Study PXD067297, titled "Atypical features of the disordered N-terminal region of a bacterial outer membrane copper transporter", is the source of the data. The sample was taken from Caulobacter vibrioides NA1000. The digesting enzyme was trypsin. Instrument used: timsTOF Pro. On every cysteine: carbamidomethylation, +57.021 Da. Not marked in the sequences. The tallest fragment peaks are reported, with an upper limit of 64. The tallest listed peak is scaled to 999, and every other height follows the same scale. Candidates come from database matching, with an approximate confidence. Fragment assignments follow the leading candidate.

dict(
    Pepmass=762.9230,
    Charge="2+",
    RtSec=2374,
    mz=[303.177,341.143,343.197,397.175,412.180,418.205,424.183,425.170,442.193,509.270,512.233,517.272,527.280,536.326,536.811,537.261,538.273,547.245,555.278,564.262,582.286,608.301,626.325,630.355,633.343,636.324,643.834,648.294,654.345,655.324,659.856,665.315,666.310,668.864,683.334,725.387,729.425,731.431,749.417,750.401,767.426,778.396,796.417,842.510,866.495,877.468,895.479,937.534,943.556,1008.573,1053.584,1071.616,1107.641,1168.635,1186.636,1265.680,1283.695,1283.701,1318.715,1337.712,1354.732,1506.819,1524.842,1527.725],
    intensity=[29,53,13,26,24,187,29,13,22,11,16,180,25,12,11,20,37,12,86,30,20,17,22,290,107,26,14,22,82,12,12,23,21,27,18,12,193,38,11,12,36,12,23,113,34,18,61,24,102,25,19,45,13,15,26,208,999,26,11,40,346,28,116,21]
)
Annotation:
y6 630.355
y4 418.205
y5 517.272
parent 1524.842
b10 895.479
b11 1008.573
b12 1107.641
Candidate peptides:
- ALAAGPETLALVGGER: uncertain
Likely also present: GLAPDQTLVLVNGAR (2+, m/z 762.43): y3 303.177, b6 582.286, b7 683.334, b8 796.417